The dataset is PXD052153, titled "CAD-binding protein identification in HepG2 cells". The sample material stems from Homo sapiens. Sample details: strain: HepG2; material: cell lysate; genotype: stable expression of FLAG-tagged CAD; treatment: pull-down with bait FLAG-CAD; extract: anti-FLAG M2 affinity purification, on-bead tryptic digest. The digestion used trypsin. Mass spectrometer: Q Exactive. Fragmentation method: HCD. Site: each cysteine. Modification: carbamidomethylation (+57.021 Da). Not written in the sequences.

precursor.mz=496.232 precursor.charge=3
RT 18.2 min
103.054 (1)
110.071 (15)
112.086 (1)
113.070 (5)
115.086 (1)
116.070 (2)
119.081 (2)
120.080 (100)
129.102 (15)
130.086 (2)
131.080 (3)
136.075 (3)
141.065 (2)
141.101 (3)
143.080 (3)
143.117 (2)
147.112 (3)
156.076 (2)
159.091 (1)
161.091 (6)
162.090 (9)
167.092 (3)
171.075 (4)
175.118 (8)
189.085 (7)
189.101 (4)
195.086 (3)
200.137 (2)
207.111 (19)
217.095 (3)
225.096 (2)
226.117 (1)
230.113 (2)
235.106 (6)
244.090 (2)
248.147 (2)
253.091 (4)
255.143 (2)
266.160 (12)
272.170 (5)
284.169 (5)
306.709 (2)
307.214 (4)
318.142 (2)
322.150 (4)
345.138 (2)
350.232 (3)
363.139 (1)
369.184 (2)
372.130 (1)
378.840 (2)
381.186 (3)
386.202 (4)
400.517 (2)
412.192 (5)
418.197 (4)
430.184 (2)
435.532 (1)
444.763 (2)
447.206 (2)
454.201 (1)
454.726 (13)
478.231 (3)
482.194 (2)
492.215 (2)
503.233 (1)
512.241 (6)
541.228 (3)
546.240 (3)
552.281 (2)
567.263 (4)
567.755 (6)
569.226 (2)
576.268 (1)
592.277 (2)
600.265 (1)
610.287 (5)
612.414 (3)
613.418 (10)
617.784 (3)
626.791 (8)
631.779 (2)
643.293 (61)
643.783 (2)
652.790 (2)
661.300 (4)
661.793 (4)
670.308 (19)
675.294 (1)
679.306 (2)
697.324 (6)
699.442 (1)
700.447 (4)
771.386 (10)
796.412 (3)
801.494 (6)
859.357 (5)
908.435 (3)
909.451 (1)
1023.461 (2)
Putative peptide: FSTQDHKPCNPR
Confidence in the match: confident, 99%
Mods: only the fixed ones
Monoisotopic mass: 1485.6783 Da
Intensity explained: 67%
Cleavages seen: 10 of 11
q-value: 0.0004
From protein: Protein phosphatase 1B (PPM1B, O75688)
Protein positions: 164-175
Taxon: Homo sapiens
Peptide ends: one end was not made by the enzyme
Explained peaks: 110.07 = imm. H, 112.09 = imm. R-17, 120.08 = imm. F, 161.09 = ST-28 internal, 171.08 = ST-18 internal, 175.12 = y1, 189.09 = ST internal, 207.11 = a2, 217.10 = b2-18, 225.10 = DH-28 internal, 230.11 = TQ internal, 235.11 = b2, 244.09 = QD internal, 253.09 = DH internal, 255.14 = y2-17, 266.16 = HK internal, 272.17 = y2, 318.14 = b3-18, 322.15 = y5^2+, 345.14 = TQD internal, 369.18 = y3-17, 372.13 = PCN internal, 381.19 = DHK internal, 418.20 = y10^3+, 447.21 = y11^3+, 454.73 = y7^2+, 482.19 = TQDH internal, 503.23 = y8-18^2+, 512.24 = y8^2+, 546.24 = y4, 567.26 = y9-18^2+, 567.76 = y9-17^2+, 576.27 = y9^2+, 617.78 = y10-18^2+, 626.79 = y10^2+, 643.29 = y5, 661.30 = y11-18^2+, 661.79 = y11-17^2+, 670.31 = y11^2+, 771.39 = y6